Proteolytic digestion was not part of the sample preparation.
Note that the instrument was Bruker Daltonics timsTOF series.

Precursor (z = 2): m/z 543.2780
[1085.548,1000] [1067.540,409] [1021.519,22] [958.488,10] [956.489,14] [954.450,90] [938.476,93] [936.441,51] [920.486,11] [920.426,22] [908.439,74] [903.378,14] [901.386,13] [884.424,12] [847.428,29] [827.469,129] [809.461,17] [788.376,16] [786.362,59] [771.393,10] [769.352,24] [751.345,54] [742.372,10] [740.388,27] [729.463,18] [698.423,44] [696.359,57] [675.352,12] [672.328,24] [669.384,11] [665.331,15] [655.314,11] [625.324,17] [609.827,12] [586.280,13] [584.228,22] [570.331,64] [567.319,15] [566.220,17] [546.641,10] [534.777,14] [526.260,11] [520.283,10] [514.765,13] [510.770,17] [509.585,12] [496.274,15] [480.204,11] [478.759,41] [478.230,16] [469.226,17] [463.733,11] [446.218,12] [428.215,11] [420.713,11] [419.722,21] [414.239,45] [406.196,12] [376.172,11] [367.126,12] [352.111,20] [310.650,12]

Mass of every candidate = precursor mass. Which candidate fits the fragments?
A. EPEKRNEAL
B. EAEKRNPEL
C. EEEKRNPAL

Answer: C

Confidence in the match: 99%
Fragment ions:
| m/z | ion |
|---|---|
| 414.239 | y(4) |
| 469.226 | b(8)-NH3(2+) |
| 478.759 | y(8)(2+) |
| 534.777 | p-NH3(2+) |
| 570.331 | y(5) |
| 655.314 | b(5)-NH3 |
| 672.328 | b(5) |
| 698.423 | y(6) |
| 769.352 | b(6)-NH3 |
| 786.362 | b(6) |
| 809.461 | y(7)-H2O |
| 827.469 | y(7) |
| 936.441 | b(8)-H2O |
| 938.476 | y(8)-H2O |
| 954.450 | b(8) |
| 956.489 | y(8) |
| 1085.548 | p |